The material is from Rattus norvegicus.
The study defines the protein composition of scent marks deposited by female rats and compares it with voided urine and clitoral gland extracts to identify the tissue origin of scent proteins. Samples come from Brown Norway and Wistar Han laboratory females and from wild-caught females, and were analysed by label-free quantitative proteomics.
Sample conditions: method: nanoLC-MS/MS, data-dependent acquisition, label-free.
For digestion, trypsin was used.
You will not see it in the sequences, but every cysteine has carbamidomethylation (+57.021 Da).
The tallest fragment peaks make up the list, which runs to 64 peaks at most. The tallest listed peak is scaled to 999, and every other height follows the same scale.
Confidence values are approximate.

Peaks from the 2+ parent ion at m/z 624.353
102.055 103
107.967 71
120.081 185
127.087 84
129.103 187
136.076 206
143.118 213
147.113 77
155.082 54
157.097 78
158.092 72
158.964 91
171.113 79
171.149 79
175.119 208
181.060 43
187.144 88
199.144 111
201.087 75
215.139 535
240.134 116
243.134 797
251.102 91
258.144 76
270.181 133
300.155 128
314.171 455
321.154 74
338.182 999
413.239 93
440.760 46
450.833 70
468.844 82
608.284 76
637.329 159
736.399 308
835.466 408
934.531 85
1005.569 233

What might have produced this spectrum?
{"LEAVVVAIDYR": "high"}

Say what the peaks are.
y1: 175.12
y2: 338.18
y5: 637.33
y6: 736.40
y7: 835.47
y8: 934.53
y9: 1005.57
b2: 243.13
b3: 314.17
b4: 413.24
y1-NH3: 158.09
y2-NH3: 321.15
a2: 215.14
internal-AV-CO: 143.12
internal-AV: 171.11
internal-VV-CO: 171.15
internal-VV: 199.14
internal-EA: 201.09
internal-AVV: 270.18
internal-EAV: 300.16
E immonium: 102.06
Y immonium: 136.08

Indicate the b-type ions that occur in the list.
b2, b3 and b4.

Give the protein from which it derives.
RCG50100 (Aadacl2fm3l1, A6JVL1), residues 84 to 94.

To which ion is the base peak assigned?
You are looking at y2 at m/z 338.182, which corresponds to the last 2 residues (YR), charge 1+.

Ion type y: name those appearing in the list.
y1, y2, y5, y6, y7, y8 and y9.